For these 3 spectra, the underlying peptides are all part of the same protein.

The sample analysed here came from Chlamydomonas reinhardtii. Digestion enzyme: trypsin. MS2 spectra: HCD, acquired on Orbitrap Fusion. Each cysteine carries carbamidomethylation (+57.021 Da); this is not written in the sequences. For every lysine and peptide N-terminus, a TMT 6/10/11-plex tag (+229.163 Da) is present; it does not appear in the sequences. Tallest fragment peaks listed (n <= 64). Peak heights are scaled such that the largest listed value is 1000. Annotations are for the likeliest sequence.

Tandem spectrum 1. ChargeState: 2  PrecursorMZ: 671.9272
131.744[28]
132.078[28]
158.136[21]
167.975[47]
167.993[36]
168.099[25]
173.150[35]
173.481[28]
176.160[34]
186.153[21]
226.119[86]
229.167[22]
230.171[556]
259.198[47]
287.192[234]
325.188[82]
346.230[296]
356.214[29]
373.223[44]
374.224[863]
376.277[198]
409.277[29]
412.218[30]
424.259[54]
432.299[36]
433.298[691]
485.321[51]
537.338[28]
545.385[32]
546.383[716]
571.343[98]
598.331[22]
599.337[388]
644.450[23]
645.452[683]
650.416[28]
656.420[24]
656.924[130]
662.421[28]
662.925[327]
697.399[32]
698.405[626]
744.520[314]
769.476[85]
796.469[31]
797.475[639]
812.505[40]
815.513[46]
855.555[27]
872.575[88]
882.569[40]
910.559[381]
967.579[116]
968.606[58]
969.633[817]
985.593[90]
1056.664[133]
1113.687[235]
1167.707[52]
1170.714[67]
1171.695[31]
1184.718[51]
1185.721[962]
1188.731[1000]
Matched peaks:
| m/z | ion |
|---|---|
| 376.28 | y1 +K |
| 433.30 | y2 +G |
| 546.38 | y3 +L |
| 645.45 | y4 +V |
| 744.52 | y5 +V |
| 872.58 | y6 +Q |
| 969.63 | y7 +P |
| 485.32 | y7^2 |
| 1056.66 | y8 +S |
| 287.19 | b1 +G |
| 374.22 | b2 +S |
| 599.34 | b4 +PQ |
| 698.41 | b5 +V |
| 797.48 | b6 +V |
| 910.56 | b7 +L |
| 967.58 | b8 +G |
| 855.56 | y6-NH3 |
| 356.21 | b2-H2O |
| 259.20 | a1 |
| 346.23 | a2 |
| 571.34 | a4 |
| 769.48 | a6 |
| 882.57 | a7 |
| 662.93 | precursor-H2O^2 |
| 226.12 | PQ internal |
| 325.19 | PQV internal |
| 412.22 | SPQV internal |
| 424.26 | PQVV internal |
| 537.34 | PQVVL internal |
| 230.17 | whole tag |
Candidate peptides:
#1 GSPQVVLGK - 0.99

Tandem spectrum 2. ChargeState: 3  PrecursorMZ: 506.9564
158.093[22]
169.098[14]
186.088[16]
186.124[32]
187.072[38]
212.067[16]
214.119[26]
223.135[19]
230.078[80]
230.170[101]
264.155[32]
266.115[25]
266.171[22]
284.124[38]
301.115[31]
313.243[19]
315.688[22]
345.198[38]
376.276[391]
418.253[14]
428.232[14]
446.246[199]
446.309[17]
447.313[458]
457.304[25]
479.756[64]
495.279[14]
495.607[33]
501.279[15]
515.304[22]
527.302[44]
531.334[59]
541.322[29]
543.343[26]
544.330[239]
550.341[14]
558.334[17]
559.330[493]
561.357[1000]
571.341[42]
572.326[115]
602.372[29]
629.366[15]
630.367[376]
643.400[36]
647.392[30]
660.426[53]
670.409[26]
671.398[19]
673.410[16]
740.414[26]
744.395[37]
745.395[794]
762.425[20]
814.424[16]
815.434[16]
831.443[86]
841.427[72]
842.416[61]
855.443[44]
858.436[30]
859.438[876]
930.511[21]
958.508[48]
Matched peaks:
| m/z | ion |
|---|---|
| 376.28 | y1 +K |
| 447.31 | y2 +A |
| 561.36 | y3 +N |
| 660.43 | y4 +V |
| 345.20 | b1 +D |
| 446.25 | b2 +T |
| 559.33 | b3 +L |
| 630.37 | b4 +A |
| 745.40 | b5 +D |
| 859.44 | b6 +N |
| 958.51 | b7 +V |
| 543.34 | y3-H2O |
| 544.33 | y3-NH3 |
| 643.40 | y4-NH3 |
| 428.23 | b2-H2O |
| 541.32 | b3-H2O |
| 841.43 | b6-H2O |
| 842.42 | b6-NH3 |
| 418.25 | a2 |
| 531.33 | a3 |
| 602.37 | a4 |
| 831.44 | a6 |
| 930.51 | a7 |
| 501.28 | precursor-NH3^3 |
| 158.09 | NA-CO internal |
| 186.09 | NA internal |
| 186.12 | NV-CO internal |
| 187.07 | AD internal |
| 214.12 | NV internal |
| 230.08 | DN internal |
| 301.12 | ADN internal |
| 230.17 | whole tag |
Candidate peptides:
#1 DTLADNVNAK - 0.99

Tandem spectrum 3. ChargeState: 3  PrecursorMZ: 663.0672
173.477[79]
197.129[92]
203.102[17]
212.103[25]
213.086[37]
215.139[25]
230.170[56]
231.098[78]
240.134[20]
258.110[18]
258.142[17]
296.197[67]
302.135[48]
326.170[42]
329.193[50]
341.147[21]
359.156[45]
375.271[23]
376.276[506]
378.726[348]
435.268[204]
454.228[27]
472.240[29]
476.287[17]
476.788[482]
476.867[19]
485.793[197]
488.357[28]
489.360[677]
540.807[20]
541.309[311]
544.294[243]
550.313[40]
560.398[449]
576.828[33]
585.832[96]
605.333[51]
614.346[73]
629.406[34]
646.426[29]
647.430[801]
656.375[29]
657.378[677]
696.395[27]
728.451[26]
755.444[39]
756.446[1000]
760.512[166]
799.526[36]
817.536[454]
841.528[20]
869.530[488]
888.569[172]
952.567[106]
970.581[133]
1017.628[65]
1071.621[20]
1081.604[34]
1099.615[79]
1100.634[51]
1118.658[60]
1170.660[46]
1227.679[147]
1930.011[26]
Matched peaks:
| m/z | ion |
|---|---|
| 376.28 | y1 +K |
| 489.36 | y2 +I |
| 560.40 | y3 +A |
| 647.43 | y4 +S |
| 760.51 | y5 +L |
| 817.54 | y6 +G |
| 888.57 | y7 +A |
| 1118.66 | y9 +TE |
| 544.29 | b4 |
| 657.38 | b5 +I |
| 756.45 | b6 +V |
| 869.53 | b7 +L |
| 970.58 | b8 +T |
| 1099.62 | b9 +E |
| 1170.66 | b10 +A |
| 1227.68 | b11 +G |
| 799.53 | y6-H2O |
| 952.57 | b8-H2O |
| 1081.60 | b9-H2O |
| 728.45 | a6 |
| 1071.62 | a9 |
| 197.13 | LT-H2O internal |
| 203.10 | TE-CO internal |
| 213.09 | TE-H2O internal |
| 215.14 | LT internal |
| 231.10 | TE internal |
| 258.11 | AAD internal |
| 302.14 | TEA internal |
| 359.16 | TEAG internal |
| 230.17 | whole tag |
Candidate peptides:
#1 GAADIVLTEAGLSAIK - 0.99

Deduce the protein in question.
Plasma membrane ATPase (PMA2, Q93Z22).

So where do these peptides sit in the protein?
GSPQVVLGK (443-451), DTLADNVNAK (456-465), GAADIVLTEAGLSAIK (633-648).

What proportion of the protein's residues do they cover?
3% of the sequence (35 out of 1081 residues).